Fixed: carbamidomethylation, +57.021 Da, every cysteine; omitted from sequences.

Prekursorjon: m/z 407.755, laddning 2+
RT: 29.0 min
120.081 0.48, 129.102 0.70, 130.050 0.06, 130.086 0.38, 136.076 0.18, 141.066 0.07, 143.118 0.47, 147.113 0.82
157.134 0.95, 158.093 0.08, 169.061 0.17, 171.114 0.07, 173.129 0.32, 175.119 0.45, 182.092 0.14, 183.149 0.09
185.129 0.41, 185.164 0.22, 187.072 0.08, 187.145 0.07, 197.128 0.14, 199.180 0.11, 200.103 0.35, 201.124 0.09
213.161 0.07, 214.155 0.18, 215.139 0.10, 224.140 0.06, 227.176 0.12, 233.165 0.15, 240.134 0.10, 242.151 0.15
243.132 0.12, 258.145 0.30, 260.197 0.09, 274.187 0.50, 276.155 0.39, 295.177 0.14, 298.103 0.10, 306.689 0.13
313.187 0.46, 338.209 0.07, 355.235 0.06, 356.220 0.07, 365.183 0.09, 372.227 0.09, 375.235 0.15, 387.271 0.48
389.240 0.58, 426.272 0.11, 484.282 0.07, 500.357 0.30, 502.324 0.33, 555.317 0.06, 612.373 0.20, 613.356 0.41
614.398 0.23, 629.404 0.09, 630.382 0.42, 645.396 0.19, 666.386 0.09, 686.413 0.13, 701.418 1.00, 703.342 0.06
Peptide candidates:
- LAQILEK (99%)
Modifications: none
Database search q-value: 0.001
Measured neutral mass: 813.495 Da
Order not fixed by the main ion series: none
Annotated peaks: y6+ (701.418); a2+ (157.134); y1+ (147.113); y1-H2O+ (129.102); y3+ (389.240); b3+ (313.187); y5+ (630.382); b2+ (185.129); y5-NH3+ (613.356); y2+ (276.155); y1-NH3+ (130.086); internal AQ (200.103); y4+ (502.324); y2-H2O+ (258.145); y5-H2O+ (612.373); internal QI-CO (214.155); internal QI (242.151); b3-H2O+ (295.177); y5-H2O++ (306.689); internal IL (227.176); internal LE (243.132); b4+ (426.272); internal IL-CO (199.180); internal LE-CO (215.139); internal ILE (356.220); internal ILE-H2O (338.209); internal QIL (355.235)

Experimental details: The protease used was trypsin. Data were collected with HCD fragmentation on Orbitrap Exploris 480.